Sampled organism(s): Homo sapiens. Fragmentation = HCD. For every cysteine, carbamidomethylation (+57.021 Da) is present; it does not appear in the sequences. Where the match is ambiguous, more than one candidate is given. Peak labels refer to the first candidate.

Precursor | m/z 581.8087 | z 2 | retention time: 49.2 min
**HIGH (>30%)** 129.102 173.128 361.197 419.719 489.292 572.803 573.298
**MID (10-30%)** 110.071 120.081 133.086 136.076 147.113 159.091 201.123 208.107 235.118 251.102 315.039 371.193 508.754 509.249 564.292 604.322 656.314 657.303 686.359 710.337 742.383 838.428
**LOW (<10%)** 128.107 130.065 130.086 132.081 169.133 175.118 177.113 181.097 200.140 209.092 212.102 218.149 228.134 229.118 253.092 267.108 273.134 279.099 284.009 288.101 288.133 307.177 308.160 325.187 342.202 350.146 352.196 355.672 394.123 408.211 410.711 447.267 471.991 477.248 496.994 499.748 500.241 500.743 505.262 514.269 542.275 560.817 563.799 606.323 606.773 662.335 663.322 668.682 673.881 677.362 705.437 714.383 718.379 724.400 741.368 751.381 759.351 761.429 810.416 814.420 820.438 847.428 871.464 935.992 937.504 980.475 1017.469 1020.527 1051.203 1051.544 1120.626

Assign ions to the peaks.
- y1 +K, 147.11
- y3 +WR, 489.29
- y4 +D, 604.32
- y5++ +H, 371.19
- y6 +P, 838.43
- y6++, 419.72
- y7 +V, 937.50
- b3 +QPV, 325.19
- b8++, 508.75
- y1-H2O, 129.10
- y1-NH3, 130.09
- y6-H2O++, 410.71
- b2-H2O, 208.11
- b2-NH3, 209.09
- b3-H2O, 307.18
- b3-NH3, 308.16
- b5-NH3, 542.28
- b6-H2O, 656.31
- b6-NH3, 657.30
- b8-H2O++, 499.75
- b8-NH3++, 500.24
- precursor-H2O++, 572.80
- precursor-NH3++, 573.30
- int(PH), 235.12
- int(HD), 253.09
- int(PHD), 350.15
- immonium H, 110.07
- immonium W, 159.09
- b8-NH3++ isotope, 500.74

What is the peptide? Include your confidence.
QPVPHDWRK (99%)

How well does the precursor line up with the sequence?
Taking 581.8094 as the calculated m/z, the error equals -1.3 ppm.

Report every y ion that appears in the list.
y1, y3, y4, y5, y6 and y7.